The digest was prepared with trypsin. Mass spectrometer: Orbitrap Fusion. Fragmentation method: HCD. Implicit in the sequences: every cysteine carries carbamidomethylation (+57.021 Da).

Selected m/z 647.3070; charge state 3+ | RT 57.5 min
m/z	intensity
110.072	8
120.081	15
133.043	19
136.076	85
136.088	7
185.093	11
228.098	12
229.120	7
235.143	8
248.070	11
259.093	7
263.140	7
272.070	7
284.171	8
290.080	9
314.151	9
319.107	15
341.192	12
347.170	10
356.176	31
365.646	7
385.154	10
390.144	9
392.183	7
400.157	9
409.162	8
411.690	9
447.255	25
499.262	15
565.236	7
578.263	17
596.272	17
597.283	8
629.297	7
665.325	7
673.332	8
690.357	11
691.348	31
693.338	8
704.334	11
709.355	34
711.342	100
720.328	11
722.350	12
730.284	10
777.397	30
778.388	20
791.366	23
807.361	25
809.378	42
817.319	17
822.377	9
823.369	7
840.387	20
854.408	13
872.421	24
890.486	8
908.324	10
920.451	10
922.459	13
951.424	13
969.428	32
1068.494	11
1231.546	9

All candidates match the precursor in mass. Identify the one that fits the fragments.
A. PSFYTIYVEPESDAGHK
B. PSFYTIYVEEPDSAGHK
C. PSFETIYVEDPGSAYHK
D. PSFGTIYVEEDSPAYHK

Final answer: B, PSFYTIYVEEPDSAGHK. b and y ions matched: 10 for A, 12 for B, 2 for C and 2 for D.

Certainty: very high
Fragment matches: immonium H at 110.072 | immonium F at 120.081 | immonium Y at 136.076 | b2+ at 185.093 | int(VE) at 229.120 | int(YV-CO) at 235.143 | int(EE) at 259.093 | int(YV) at 263.140 | y2+ at 284.171 | b3-H2O+ at 314.151 | y3+ at 341.192 | y7-H2O++ at 347.170 | y7++ at 356.176 | int(YVE) at 392.183 | y8-H2O++ at 411.690 | y5+ at 499.262 | int(PDSAGH) at 565.236 | b5-H2O+ at 578.263 | b5+ at 596.272 | b6-H2O+ at 691.348 | b6+ at 709.355 | y7+ at 711.342 | y8-H2O+ at 822.377 | y8+ at 840.387 | b7-H2O+ at 854.408 | b7+ at 872.421 | y9-H2O+ at 951.424 | y9+ at 969.428 | y10+ at 1068.494